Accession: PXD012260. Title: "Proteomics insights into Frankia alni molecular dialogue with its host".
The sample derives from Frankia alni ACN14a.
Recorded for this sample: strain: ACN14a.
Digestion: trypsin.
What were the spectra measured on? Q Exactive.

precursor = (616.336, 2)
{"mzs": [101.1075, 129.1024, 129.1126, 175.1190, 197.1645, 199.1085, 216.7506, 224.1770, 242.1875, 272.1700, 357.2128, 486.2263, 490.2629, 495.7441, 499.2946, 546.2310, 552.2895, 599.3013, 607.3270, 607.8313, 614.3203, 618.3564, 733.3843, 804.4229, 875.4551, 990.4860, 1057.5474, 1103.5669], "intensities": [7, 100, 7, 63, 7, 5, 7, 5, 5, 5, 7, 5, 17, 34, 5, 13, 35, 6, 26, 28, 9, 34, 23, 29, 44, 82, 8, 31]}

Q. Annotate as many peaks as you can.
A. y(9) at 990.4860 | y(1) at 175.1190 | y(8) at 875.4551 | y(10)(2+) at 552.2895 | y(5) at 618.3564 | y(9)(2+) at 495.7441 | y(10) at 1103.5669 | y(7) at 804.4229 | prec-NH3(2+) at 607.8313 | prec-H2O(2+) at 607.3270 | y(6) at 733.3843 | y(4) at 490.2629 | b(6) at 614.3203 | b(10) at 1057.5474 | a(1) at 101.1075 | b(3) at 357.2128 | imm. R at 129.1126 | b(5) at 499.2946 | b(2)-H2O at 224.1770 | b(2) at 242.1875

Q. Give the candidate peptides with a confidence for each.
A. KLDAADKTVDR [confident]

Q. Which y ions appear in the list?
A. y1, y4, y5, y6, y7, y8, y9 and y10.

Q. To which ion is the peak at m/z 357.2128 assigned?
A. m/z: 357.2128 | Ion: b(3) | Description: the first 3 residues (KLD), charge 1+

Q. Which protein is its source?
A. Electron transfer flavoprotein subunit beta (fixA, Q0RDG6), residues 18 to 28.

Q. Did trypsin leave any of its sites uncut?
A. 2 in total, after K1 and K7.